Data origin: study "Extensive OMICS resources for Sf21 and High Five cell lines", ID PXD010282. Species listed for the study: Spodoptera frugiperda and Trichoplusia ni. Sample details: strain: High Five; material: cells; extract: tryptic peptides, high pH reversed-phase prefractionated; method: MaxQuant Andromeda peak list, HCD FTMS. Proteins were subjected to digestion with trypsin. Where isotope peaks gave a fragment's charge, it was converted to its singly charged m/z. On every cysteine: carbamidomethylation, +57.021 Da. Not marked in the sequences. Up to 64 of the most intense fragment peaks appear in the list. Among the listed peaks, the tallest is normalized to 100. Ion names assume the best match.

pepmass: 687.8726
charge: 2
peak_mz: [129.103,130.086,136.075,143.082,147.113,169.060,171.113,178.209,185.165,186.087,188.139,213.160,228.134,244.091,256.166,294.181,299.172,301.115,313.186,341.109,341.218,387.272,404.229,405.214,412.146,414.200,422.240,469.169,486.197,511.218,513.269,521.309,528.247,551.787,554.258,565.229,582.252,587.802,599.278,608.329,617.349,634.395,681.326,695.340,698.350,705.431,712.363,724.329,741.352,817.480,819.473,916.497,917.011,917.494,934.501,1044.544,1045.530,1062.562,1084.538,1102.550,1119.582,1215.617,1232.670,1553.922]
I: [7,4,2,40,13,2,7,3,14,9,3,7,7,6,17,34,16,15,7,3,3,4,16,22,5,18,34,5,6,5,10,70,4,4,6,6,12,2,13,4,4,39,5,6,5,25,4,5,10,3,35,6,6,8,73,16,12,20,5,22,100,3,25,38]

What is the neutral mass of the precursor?
Take the m/z, subtract 1.00728, multiply what remains by 2, and you get 1373.731 Da.

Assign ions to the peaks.
147.113	y1 +K
294.181	y2 +F
422.240	y3 +Q
521.309	y4 +V
634.395	y5 +I
705.431	y6 +A
819.473	y7 +N
934.501	y8 +D
1062.562	y9 +Q
1119.582	y10 +G
1232.670	y11 +L
143.082	b1 +(carb)-V
256.166	b2 +L
313.186	b3 +G
741.352	b7
129.103	y1-H2O
130.086	y1-NH3
404.229	y3-H2O
405.214	y3-NH3
916.497	y8-H2O
1044.544	y9-H2O
1045.530	y9-NH3
1102.550	y10-NH3
608.329	y11-NH3²⁺
724.329	b7-NH3
171.113	int LG
185.165	int IV-CO
186.087	int GQ
213.160	int IV
228.134	int VQ
244.091	int QD
299.172	int LGQ
301.115	int GQD
341.218	int IVQ
414.200	int LGQD

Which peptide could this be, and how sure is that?
(carb)-VLGQDNAIVQFK (prob. 85%)